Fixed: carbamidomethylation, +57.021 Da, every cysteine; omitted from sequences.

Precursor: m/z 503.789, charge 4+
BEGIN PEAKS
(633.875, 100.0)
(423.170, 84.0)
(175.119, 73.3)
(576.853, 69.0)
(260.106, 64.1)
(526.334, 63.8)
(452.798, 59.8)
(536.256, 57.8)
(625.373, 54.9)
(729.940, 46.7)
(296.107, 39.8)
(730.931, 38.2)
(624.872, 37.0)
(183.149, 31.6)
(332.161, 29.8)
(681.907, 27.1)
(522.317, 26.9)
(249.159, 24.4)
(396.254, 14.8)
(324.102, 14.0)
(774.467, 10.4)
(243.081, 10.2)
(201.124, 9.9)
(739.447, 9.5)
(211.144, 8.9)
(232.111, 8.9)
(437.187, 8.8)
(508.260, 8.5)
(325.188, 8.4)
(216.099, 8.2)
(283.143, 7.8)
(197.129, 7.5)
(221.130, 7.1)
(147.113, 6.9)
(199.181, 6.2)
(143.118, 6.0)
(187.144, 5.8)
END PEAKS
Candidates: {"VCYLPLNTFLLRPLHR": "99%"}
Chemical formula: C94H150N26O21S
Theoretical neutral mass: 2011.1190 Da
Matched intensity: 85%
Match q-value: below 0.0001
Protein match: FERM, ARHGEF and pleckstrin domain-containing protein 1 (Farp1, F8VPU2)
Measured neutral mass: 2011.127 Da
Residues whose order the peaks leave open: V1-C2, P5-L6, L11-R12, P13-H15
Peak assignments: 175.119: y1, 183.149: internal LP-CO, 211.144: internal LP, 216.099: internal NT, 232.111: a2, 260.106: b2, 296.107: internal CY-CO, 324.102: internal CY, 325.188: internal PLN, 396.254: y6^2, 423.170: b3, 437.187: internal CYL, 452.798: y7^2, 508.260: a4, 522.317: y4, 526.334: y8^2, 536.256: b4, 576.853: y9^2, 624.872: y10-H2O^2, 625.373: y10-NH3^2, 633.875: y10^2, 681.907: y11-NH3^2, 729.940: y12-H2O^2, 774.467: y6-NH3

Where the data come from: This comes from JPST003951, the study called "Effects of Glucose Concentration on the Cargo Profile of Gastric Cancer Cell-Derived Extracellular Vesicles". Biological source: Mus musculus. enzyme=trypsin. Data acquired on Q Exactive.